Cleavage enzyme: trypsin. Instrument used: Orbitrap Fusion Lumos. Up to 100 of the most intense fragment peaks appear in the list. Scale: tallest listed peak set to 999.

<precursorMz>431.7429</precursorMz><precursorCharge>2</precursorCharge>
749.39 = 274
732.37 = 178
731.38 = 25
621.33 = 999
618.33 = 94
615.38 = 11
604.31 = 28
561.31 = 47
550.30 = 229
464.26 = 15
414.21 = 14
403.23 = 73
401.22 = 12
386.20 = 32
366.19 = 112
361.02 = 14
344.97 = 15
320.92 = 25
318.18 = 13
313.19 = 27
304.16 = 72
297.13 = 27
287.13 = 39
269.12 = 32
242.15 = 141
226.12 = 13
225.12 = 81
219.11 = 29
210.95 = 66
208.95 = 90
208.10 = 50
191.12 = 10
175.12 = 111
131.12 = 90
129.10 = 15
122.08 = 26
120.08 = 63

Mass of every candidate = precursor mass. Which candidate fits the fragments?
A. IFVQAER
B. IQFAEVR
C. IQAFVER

Pick C, IQAFVER. Match counts for b and y ions: 3 for A, 5 for B and 8 for C.

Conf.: near certain
Peak identities: {"120.08": "imm(F)", "175.12": "y1+", "191.12": "internal AF-CO", "219.11": "internal AF", "225.12": "b2-NH3+", "242.15": "b2+", "287.13": "y2-NH3+", "304.16": "y2+", "313.19": "b3+", "318.18": "internal AFV", "366.19": "y6-H2O++", "386.20": "y3-NH3+", "403.23": "y3+", "550.30": "y4+", "604.31": "y5-NH3+", "621.33": "y5+", "731.38": "y6-H2O+", "732.37": "y6-NH3+", "749.39": "y6+"}